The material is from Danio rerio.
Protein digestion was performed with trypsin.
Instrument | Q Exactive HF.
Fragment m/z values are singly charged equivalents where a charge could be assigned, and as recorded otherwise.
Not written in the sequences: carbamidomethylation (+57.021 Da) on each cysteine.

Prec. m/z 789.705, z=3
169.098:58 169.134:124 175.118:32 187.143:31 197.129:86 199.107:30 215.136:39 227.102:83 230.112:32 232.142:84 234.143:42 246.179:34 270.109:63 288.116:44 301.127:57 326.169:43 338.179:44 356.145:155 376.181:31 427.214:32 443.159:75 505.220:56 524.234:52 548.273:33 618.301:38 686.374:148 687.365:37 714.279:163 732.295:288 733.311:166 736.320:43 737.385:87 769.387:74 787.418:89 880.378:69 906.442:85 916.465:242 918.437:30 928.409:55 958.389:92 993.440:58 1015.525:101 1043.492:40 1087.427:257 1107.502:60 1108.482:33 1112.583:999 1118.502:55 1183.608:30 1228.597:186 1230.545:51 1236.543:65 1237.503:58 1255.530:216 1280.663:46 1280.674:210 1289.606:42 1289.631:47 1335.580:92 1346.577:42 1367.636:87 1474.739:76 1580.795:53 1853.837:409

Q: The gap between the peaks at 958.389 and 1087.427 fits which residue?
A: The difference is 129.038, which corresponds to glutamate (E), residue mass 129.043.

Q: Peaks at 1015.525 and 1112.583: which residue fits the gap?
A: The residue matching the gap of 97.058 is proline (P), residue mass 97.053.

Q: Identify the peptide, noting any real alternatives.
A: YHSESQPEEPAPVETPVDEVK
Certainty: very high

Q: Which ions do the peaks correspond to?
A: y10 (1112.58), b6 (732.30), b9 (1087.43), y8 (916.47), b11 (1255.53), y12 (1280.67), b6-H2O (714.28), internal PEE (356.15), y6 (686.37), internal PV-CO (169.13), y9 (1015.53), b8 (958.39), y7 (787.42), internal PV (197.13), internal PE (227.10), internal PA (169.10), b11-H2O (1237.50), b2 (301.13), internal PEEPA (524.23), internal PVE (326.17), y2 (246.18), y10-NH3++ (548.27), y11 (1183.61), internal TP (199.11)

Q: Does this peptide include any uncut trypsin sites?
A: No, none.

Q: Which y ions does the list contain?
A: y2, y6, y7, y8, y9, y10, y11 and y12.